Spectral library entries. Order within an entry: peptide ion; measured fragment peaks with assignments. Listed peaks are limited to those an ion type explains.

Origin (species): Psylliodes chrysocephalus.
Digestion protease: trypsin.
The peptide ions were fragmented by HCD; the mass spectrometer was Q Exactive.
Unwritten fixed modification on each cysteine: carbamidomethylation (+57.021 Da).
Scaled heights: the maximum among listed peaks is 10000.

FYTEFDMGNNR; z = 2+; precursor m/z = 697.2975
120.081 5898 (imm F) / 136.076 6440 (imm Y)
175.119 614 (y1) / 203.103 1311 (int(TE-CO))
213.087 414 (int(TE-H2O)) / 231.097 1654 (int(TE))
237.124 275 (int(YT-CO)) / 247.110 826 (int(YT-H2O))
265.117 593 (int(YT)) / 283.144 10000 (a2)
289.160 267 (y2) / 311.139 3584 (b2)
378.166 444 (int(TEF)) / 394.177 1159 (b3-H2O)
412.186 1005 (b3) / 443.201 274 (y4-NH3)
460.227 2362 (y4) / 493.194 304 (int(TEFD))
523.216 688 (b4-H2O) / 533.223 427 (y9-H2O²⁺)
541.233 348 (b4) / 591.267 4436 (y5)
614.758 690 (y10-H2O²⁺) / 706.294 3220 (y6)
853.363 4917 (y7) / 964.391 304 (y8-H2O)
982.403 2839 (y8) / 1065.444 165 (y9-H2O)
1066.433 385 (y9-NH3) / 1083.451 6875 (y9)
1246.504 614 (y10)
Match confidence: confident, 99%

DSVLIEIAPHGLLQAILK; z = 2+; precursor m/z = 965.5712
147.113 1054 (y1) / 199.179 601 (int(LI-CO))
203.066 571 (b2) / 227.175 737 (int(LI))
243.133 719 (int(IE)) / 260.197 2043 (y2)
282.180 480 (int(IAP)) / 284.124 4861 (b3-H2O)
302.134 6899 (b3) / 356.218 1423 (int(LIE))
373.280 488 (y3) / 397.210 583 (b4-H2O)
415.218 7896 (b4) / 444.322 555 (y4)
510.296 659 (b5-H2O) / 528.303 2698 (b5)
545.340 643 (y10²⁺) / 572.372 503 (y5)
629.352 558 (a6) / 637.401 654 (y12²⁺)
639.333 1486 (b6-H2O) / 646.372 546 (int(PHGLLQ))
657.346 3994 (b6) / 685.465 547 (y6)
701.924 854 (y13²⁺) / 758.470 904 (y14²⁺)
770.434 1143 (b7) / 815.003 826 (y15²⁺)
841.466 565 (b8) / 855.569 1434 (y8)
992.630 996 (y9) / 1089.678 10000 (y10)
1160.715 4976 (y11) / 1273.803 2581 (y12)
1402.841 4062 (y13) / 1515.927 1676 (y14)
1557.861 701 (b15) / 1670.953 621 (b16)
Match confidence: confident, 99%